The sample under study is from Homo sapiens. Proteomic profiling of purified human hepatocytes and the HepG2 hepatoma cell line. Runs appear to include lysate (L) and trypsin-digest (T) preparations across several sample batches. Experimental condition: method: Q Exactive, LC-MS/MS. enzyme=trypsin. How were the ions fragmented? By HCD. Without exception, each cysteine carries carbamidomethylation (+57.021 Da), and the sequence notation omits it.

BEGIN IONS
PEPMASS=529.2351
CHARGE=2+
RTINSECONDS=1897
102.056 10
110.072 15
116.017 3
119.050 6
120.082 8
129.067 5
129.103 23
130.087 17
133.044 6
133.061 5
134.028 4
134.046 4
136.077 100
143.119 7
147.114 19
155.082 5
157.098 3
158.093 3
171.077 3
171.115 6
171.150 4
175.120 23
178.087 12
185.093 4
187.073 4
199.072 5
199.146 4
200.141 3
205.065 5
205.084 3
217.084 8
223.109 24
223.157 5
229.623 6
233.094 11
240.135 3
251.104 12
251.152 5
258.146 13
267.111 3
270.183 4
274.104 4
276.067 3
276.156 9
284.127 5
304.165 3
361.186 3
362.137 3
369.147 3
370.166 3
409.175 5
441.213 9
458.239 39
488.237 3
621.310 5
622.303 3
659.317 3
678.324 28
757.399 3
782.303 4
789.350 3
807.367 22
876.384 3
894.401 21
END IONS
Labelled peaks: 175.120 [y1 +R] | 304.165 [y2 +Q[+0.9840]] | 361.186 [y3 +G] | 458.239 [y4 +P] | 229.623 [y4++] | 621.310 [y5 +Y] | 678.324 [y6 +G] | 807.367 [y7 +E] | 894.401 [y8 +S] | 251.104 [b2 +YS] | 158.093 [y1-NH3] | 441.213 [y4-NH3] | 876.384 [y8-H2O] | 233.094 [b2-H2O] | 362.137 [b3-H2O] | 223.109 [a2] | 155.082 [PG internal] | 187.073 [EG internal] | 199.072 [SE-H2O internal] | 217.084 [SE internal] | 274.104 [SEG internal] | 284.127 [PGQ[+0.9840] internal] | 102.056 [imm(E)] | 136.077 [imm(Y)]
Leading candidate: YSEGYPGQ[+0.9840]R, probability 0.99
Modifications: deamidation on Q8
Formula: C46H64N12O17
Share of listed intensity explained: 60%
Source protein: Serine hydroxymethyltransferase, cytosolic (SHMT1, P34896)
Protein positions: 73-81
Organism: Homo sapiens
Observed mass: 1056.456 Da
Residues the ladder does not order: none